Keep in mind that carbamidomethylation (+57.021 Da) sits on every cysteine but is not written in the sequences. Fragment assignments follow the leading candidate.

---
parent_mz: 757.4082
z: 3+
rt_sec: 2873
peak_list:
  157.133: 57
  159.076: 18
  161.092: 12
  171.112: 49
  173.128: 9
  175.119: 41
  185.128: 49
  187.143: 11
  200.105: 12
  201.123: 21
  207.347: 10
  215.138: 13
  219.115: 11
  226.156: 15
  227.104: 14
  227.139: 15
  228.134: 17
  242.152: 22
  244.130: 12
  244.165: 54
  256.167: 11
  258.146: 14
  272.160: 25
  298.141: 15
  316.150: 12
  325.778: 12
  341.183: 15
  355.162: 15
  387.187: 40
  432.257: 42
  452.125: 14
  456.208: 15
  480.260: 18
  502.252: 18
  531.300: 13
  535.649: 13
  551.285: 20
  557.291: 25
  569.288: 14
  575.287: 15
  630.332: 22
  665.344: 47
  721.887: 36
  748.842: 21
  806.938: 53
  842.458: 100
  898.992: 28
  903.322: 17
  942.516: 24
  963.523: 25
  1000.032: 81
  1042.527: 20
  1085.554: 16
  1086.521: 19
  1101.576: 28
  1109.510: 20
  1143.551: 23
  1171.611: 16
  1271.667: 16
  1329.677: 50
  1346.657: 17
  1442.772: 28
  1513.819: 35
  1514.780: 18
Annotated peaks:
244.165  y2+
502.252  y4+
963.523  y8+
1171.611  y10+
1329.677  y12+
665.344  y12++
1442.772  y13+
721.887  y13++
1513.819  y14+
806.938  y15++
842.458  y16++
898.992  y17++
942.516  y18++
1000.032  y19++
159.076  b2+
272.160  b3+
387.187  b4+
226.156  y2-H2O+
227.139  y2-NH3+
456.208  b5-H2O+
569.288  b6-H2O+
157.133  internal-LA-CO
171.112  internal-GI
173.128  internal-SL-CO
185.128  internal-LA
201.123  internal-SL
227.104  internal-EP
242.152  internal-AVA
258.146  internal-KE
298.141  internal-IDS-H2O
316.150  internal-IDS
ID: TGIDSLAVAIGTAHGLYKEEPK (confidence 0.99)
Modifications: none | Mass error: +3.2 ppm | Matched intensity: 63% | Backbone bonds with an ion: 13 of 21 | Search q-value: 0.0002 | From protein: tagatose-bisphosphate aldolase (gatY, B0MEG7) | Taxon: Anaerostipes caccae | Order not fixed by the main ion series: T1-G2, G11-T12, A13-H14, G15-K18, P21-K22

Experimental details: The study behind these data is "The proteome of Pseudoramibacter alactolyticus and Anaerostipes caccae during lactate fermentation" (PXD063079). The study covers Anaerostipes caccae and Pseudoramibacter alactolyticus. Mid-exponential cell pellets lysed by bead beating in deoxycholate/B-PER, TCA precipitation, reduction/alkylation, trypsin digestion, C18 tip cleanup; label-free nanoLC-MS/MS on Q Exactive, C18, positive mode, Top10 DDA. Conditions of this sample: material: cells; time: mid-exponential phase. The peptides come from proteins digested with trypsin. Fragmentation by HCD; spectra measured on Q Exactive.